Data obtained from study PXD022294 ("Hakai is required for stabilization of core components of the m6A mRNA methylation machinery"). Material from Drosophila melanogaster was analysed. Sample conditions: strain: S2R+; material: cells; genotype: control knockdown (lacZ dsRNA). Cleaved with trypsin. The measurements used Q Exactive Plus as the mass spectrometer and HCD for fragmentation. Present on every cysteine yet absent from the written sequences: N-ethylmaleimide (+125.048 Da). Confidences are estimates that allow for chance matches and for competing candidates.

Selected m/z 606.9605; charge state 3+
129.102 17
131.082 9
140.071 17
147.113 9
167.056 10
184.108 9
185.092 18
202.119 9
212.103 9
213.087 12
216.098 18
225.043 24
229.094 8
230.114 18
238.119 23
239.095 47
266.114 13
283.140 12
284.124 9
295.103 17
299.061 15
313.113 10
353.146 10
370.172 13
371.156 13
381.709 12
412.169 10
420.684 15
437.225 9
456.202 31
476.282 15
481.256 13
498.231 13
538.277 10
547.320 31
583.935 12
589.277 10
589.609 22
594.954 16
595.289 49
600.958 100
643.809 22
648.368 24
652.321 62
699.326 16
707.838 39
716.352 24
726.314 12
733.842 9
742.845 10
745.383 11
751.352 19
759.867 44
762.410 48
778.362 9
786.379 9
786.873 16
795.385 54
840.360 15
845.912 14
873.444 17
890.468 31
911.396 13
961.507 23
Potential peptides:
1. QTASQNNNAQNTASNKK (prob. 0.99)
Molecular formula: C70H119N27O30
Calculated mass: 1817.8616 Da
Error: -1.1 ppm
Bond coverage: 13 of 16
Labelled peaks: 129.102 (y1-H2O), 147.113 (y1), 202.119 (a2), 212.103 (b2-H2O), 213.087 (b2-NH3), 216.098 (int SQ), 229.094 (int NN), 230.114 (b2), 283.140 (b3-H2O), 284.124 (b3-NH3), 370.172 (b4-H2O), 371.156 (b4-NH3), 381.709 (y7²⁺), 437.225 (y8-NH3²⁺), 476.282 (y4), 481.256 (y9²⁺), 498.231 (b5-H2O), 538.277 (y10²⁺), 547.320 (y5), 600.958 (precursor-H2O³⁺), 643.809 (y12-NH3²⁺), 648.368 (y6), 652.321 (y12²⁺), 707.838 (y13-NH3²⁺), 716.352 (y13²⁺), 726.314 (b7-H2O), 745.383 (y7-NH3), 751.352 (y14-NH3²⁺), 759.867 (y14²⁺), 762.410 (y7), 786.379 (y15-H2O²⁺), 786.873 (y15-NH3²⁺), 795.385 (y15²⁺), 840.360 (b8-H2O), 845.912 (y16²⁺), 873.444 (y8-NH3), 890.468 (y8), 911.396 (b9-H2O), 961.507 (y9)